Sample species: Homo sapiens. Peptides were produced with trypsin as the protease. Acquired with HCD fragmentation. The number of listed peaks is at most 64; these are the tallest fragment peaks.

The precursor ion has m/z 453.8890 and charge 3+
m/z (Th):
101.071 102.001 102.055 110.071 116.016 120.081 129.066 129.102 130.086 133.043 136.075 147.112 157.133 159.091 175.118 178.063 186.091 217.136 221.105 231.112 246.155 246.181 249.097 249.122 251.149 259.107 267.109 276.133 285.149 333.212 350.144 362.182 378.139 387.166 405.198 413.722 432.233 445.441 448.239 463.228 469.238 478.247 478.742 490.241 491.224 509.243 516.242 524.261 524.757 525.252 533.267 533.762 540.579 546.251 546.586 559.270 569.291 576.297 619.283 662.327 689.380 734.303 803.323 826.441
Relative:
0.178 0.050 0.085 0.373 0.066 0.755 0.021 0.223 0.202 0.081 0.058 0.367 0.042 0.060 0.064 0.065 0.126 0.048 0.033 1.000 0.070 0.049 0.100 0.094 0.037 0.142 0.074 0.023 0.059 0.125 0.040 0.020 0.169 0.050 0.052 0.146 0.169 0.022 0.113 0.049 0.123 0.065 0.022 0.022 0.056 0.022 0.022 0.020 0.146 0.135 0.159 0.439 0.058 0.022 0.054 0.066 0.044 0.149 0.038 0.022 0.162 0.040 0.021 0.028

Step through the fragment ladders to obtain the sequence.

From precursor m/z 453.8890 and charge 3+, the neutral mass comes to 1358.645 Da.

The y ladder begins at 19.018 (water plus a proton) and is read from the C-terminus:
y1 147.112: +128.094 = K
y2 246.181: +99.069 = V
y3 333.212: +87.031 = S
y4 448.239: +115.027 = D
y5 576.297: +128.058 = Q
y6 689.380: +113.083 = L/I
y7 826.441: +137.061 = H
MH+ - last y ion: 533.21 = a gap that this step does not resolve

Combined: (533.21 Da)HLQDSVK. These steps give only the mass of each gap. Any L could be I.

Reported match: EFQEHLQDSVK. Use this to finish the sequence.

533.21 = EFQE (calculated 533.212)
Calculated mass 1358.647 Da; observed 1358.645 Da.

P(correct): 99%
Explained peaks:
  101.07 imm(Q)
  102.06 a1+
  110.07 imm(H)
  120.08 imm(F)
  129.10 y1-H2O+
  130.09 y1-NH3+
  147.11 y1+
  246.18 y2+
  249.10 internal EH-H2O
  249.12 a2+
  251.15 internal HL
  259.11 b2-H2O+
  267.11 internal EH
  276.13 internal FQ
  333.21 y3+
  387.17 b3-H2O+
  413.72 y7++
  448.24 y4+
  469.24 y8-H2O++
  478.25 y8++
  533.27 y9-H2O++
  533.76 y9-NH3++
  559.27 y5-NH3+
  576.30 y5+
  689.38 y6+
  826.44 y7+